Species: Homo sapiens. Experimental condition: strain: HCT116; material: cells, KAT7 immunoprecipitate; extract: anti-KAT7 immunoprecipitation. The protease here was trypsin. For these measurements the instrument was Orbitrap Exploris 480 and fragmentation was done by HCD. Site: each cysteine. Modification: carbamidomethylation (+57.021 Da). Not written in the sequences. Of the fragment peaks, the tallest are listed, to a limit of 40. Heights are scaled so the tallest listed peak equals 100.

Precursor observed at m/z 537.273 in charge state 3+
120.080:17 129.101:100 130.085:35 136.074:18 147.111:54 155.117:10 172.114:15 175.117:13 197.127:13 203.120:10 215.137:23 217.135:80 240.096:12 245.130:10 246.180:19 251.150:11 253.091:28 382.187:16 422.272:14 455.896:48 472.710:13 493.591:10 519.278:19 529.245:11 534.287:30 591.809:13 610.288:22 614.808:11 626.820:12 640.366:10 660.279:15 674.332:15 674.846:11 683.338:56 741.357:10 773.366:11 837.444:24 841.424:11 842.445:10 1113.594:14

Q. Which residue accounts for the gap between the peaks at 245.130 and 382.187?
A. The two peaks differ by 137.057; this matches histidine (H), residue mass 137.059.

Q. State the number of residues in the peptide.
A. Residue count: 13.

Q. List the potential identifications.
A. MLHDYIGDKDFKK
Certainty: firm

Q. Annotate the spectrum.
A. immonium F at 120.080, y1-H2O at 129.101, y1-NH3 at 130.085, immonium Y at 136.074, y1 at 147.111, a2 at 217.135, b2 at 245.130, internal-LH at 251.150, internal-HD at 253.091, b3 at 382.187, y3 at 422.272, y11^3 at 455.896, y12^3 at 493.591, y10^2 at 614.808, b5 at 660.279, y11-H2O^2 at 674.332, y11^2 at 683.338, b6 at 773.366, y7 at 837.444, y9 at 1113.594